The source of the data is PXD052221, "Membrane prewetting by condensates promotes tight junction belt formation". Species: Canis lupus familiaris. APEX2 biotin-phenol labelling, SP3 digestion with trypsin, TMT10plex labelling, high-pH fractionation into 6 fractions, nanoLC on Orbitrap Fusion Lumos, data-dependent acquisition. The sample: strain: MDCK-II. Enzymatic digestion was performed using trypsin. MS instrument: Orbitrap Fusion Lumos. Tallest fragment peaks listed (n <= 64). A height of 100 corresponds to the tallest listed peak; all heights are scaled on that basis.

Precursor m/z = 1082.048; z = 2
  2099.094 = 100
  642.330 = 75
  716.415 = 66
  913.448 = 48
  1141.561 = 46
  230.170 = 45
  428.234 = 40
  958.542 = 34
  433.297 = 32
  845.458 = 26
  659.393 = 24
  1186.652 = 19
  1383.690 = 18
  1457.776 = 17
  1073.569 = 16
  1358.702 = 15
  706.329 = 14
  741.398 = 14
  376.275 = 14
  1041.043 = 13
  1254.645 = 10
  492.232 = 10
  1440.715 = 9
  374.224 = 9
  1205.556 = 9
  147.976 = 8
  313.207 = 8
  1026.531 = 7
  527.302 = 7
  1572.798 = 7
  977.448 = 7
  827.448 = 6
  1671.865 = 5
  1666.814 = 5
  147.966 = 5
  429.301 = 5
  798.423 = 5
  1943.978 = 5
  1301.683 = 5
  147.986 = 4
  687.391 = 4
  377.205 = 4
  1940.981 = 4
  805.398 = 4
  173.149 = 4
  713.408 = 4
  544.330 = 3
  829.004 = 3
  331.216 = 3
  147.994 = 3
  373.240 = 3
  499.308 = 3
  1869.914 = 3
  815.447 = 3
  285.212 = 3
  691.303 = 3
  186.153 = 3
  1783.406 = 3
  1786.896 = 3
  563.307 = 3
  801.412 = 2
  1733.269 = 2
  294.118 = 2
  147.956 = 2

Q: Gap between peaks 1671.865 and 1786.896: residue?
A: A difference of 115.031 is observed; it matches aspartate (D), residue mass 115.027.

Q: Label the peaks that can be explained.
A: y1 +K[TMT6plex] (376.275) | y2 +G (433.297) | y4 +PE (659.393) | y5 +G (716.415) | y6 +E (845.458) | y7 +I (958.542) | y8 +D (1073.569) | y9 +I (1186.652) | y10 +D (1301.683) | y11 +G (1358.702) | y12 +V (1457.776) | y13 +D (1572.798) | y14 +V (1671.865) | y15 +D (1786.896) | b1 +[TMT6plex]-M[Oxidation] (377.205) | b2 +D (492.232) | b4 +VD (706.329) | b5 +V (805.398) | b7 +GD (977.448) | b9 +ID (1205.556) | y3-H2O (544.330) | y6-H2O (827.448) | b2-CH4SO (428.234) | b3-CH4SO (527.302) | b4-CH4SO (642.330) | b5-CH4SO (741.398) | b6-CH4SO (798.423) | b7-CH4SO (913.448) | b8-CH4SO (1026.531) | b9-CH4SO (1141.561) | b10-CH4SO (1254.645) | b11-CH4SO (1383.690) | b12-CH4SO (1440.715) | b14-CH4SO (1666.814) | a3 (563.307) | tag ion (230.170)

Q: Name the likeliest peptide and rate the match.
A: [TMT6plex]-M[Oxidation]DVDVGDIDIEGPEGK[TMT6plex], firm, 99%

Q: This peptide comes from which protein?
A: AHNAK nucleoprotein (AHNAK, A0A8C0MJ24), residues 1612 to 1627; it is shared, with other genes numbering 3.

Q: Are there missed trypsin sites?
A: None present.